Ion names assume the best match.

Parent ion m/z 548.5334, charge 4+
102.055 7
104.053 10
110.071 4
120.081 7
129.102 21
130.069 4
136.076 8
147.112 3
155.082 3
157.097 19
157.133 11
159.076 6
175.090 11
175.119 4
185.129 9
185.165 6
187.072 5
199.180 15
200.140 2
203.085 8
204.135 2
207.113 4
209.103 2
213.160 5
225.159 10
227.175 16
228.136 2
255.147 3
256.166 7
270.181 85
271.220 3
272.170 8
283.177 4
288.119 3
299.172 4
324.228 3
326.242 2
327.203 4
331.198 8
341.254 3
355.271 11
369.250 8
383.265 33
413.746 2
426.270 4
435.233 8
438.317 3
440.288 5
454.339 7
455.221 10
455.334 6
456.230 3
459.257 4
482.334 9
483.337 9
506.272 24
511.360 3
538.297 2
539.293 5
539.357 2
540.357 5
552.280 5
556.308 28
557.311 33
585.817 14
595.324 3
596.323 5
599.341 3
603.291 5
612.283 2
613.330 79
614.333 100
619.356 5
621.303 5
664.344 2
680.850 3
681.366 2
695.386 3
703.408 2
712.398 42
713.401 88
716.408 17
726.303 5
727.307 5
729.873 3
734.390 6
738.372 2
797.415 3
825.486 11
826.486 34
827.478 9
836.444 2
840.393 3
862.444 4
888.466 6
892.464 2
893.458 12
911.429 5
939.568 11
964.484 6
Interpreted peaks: y1 +R (175.119); y2 +P (272.170); y3 +Y (435.233); y4 +A (506.272); y5 +L (619.356); y6 +P (716.408); y8 +GD (888.466); y11++ +PGK (585.817); b6 (621.303); b7 +L (734.390); b9 +TG (892.464); b14++ (680.850); b15++ +D (738.372); y2-NH3 (255.147); b6-H2O (603.291); imm E (102.055); imm H (110.071); imm Y (136.076)
ID: DPHASLLTGEPGKGDPLAYPR, probability 90%
PTMs: none; Elemental formula: C97H151N27O31; Calculated mass: 2190.1069 Da; Error: -1.1 ppm; Explained intensity: 12%; Bonds covered: 12 of 20; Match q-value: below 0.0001; Measured neutral mass: 2190.104 Da
Likely interfering peptide: GVLLVGPPGTGK (2+), giving y1 (147.112); b2 (157.097); y2 (204.135); b3 (270.181); b4 (383.265); y5 (459.257); b5 (482.334); b6 (539.357); y6 (556.308); y7 (613.330); y8 (712.398); y9 (825.486)

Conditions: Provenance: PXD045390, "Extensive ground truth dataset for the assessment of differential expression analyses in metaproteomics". Enzyme: trypsin. Fragmentation: HCD; instrument: Orbitrap Exploris 480.